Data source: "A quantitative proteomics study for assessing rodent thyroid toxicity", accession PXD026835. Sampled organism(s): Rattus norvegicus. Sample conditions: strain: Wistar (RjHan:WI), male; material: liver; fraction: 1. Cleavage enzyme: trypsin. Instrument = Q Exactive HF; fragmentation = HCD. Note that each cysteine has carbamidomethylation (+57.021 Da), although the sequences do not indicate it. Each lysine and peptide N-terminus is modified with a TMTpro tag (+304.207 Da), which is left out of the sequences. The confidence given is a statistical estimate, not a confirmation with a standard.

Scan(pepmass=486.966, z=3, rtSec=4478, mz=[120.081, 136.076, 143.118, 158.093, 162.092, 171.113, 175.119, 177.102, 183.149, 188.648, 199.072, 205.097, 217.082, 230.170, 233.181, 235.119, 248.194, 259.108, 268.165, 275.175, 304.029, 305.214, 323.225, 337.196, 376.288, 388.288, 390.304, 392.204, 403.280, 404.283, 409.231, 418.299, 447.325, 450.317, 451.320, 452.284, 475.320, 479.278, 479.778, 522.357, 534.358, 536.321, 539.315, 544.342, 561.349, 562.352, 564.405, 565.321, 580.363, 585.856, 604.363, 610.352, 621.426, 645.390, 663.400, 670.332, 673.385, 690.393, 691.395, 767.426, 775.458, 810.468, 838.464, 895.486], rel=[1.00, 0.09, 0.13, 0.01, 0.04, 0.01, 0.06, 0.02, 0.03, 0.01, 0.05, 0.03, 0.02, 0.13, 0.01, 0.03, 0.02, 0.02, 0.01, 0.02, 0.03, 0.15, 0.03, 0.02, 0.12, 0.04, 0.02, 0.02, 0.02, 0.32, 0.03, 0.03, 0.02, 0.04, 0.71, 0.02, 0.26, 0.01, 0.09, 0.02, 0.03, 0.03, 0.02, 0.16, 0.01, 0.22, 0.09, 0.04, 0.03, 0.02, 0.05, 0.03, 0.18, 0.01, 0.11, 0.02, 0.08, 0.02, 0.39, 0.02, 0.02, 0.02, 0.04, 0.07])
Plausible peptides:
  VASEFGLK (prob. 99%)
Molecular formula: C55[13C]14H113N11[15N]4O18 | Monoisotopic mass: 1457.8739 Da | Share of listed intensity explained: 77% | Bonds covered: 7 of 7 | Source protein: Cystathionine gamma-lyase (Cth, P18757) | Protein's organism: Rattus norvegicus | Neutral mass: 1457.876 Da | Order not fixed by the main ion series: none
Marked peaks: [(120.081, "immonium F"), (451.320, "y1"), (691.395, "b4"), (404.283, "b1"), (475.320, "b2"), (562.352, "b3"), (621.426, "y3"), (544.342, "b3-H2O"), (305.214, "cleaved tag"), (143.118, "internal GL-CO"), (376.288, "a1"), (663.400, "a4"), (564.405, "y2"), (673.385, "b4-H2O"), (895.486, "b6"), (199.072, "internal SE-H2O"), (838.464, "b5"), (205.097, "internal FG"), (534.358, "a3"), (177.102, "internal FG-CO"), (217.082, "internal SE"), (447.325, "a2"), (810.468, "a5"), (171.113, "internal GL")]